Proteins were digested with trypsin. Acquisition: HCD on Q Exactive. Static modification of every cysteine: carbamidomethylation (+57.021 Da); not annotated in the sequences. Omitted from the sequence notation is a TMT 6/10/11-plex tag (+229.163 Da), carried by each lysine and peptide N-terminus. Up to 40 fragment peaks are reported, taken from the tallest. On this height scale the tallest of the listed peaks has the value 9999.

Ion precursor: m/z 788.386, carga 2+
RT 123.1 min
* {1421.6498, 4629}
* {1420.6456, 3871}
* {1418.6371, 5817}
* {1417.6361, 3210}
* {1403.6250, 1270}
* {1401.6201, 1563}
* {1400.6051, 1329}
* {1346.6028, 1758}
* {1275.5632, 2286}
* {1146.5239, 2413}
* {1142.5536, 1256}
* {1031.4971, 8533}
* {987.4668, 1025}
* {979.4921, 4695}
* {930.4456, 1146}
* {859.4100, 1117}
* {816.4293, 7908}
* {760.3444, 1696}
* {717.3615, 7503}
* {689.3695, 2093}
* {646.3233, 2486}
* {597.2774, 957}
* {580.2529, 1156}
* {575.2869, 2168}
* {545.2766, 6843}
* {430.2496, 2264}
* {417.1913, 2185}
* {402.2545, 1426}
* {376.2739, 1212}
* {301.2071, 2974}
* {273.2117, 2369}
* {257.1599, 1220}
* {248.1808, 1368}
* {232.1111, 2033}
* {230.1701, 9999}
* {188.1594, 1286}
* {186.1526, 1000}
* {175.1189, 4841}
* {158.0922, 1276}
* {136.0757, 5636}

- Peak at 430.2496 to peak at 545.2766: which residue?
  A gap of 115.0270 fits aspartate (D), residue mass 115.0269.

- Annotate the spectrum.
  175.1189 y1, 597.2774 y4, 760.3444 y5, 859.4100 y6, 930.4456 y7, 1031.4971 y8, 1146.5239 y9, 1275.5632 y10, 301.2071 b1, 430.2496 b2, 545.2766 b3, 646.3233 b4, 717.3615 b5, 816.4293 b6, 979.4921 b7, 1142.5536 b8, 158.0922 y1-NH3, 257.1599 y2-NH3, 417.1913 y3-NH3, 580.2529 y4-NH3, 273.2117 a1, 402.2545 a2, 689.3695 a5, 136.0757 imm Y, 230.1701 tag ion

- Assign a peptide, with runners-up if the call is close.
  - AEDTAVYYCVR	0.99

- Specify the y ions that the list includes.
  y1, y4, y5, y6, y7, y8, y9 and y10.